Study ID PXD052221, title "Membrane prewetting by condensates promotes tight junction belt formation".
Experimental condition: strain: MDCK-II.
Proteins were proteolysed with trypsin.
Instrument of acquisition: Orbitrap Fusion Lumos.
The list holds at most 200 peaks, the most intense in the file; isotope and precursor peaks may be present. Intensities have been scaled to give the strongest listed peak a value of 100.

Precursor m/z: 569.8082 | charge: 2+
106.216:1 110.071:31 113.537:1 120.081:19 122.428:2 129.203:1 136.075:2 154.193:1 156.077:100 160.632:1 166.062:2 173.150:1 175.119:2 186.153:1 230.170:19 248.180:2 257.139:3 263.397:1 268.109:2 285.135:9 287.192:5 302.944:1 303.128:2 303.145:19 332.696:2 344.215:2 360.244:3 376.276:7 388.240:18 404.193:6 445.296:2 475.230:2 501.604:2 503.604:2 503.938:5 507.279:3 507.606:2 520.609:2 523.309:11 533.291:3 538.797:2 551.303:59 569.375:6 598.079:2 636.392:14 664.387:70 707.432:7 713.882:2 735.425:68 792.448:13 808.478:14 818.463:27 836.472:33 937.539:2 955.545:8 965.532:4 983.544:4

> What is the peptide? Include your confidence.
(tmt)-GTYLATFH
Estimated probability: 0.99

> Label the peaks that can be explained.
156.077: y1
664.387: b4
735.425: b5
551.303: b3
836.472: b6
110.071: immonium H
818.463: b6-H2O
303.145: y2
230.170: intact tag
120.081: immonium F
388.240: b2
636.392: a4
808.478: a6
523.309: a3
285.135: y2-H2O
955.545: a7
707.432: a5
404.193: y3
287.192: b1
983.544: b7
965.532: b7-H2O
360.244: a2
533.291: b3-H2O
475.230: y4
136.075: immonium Y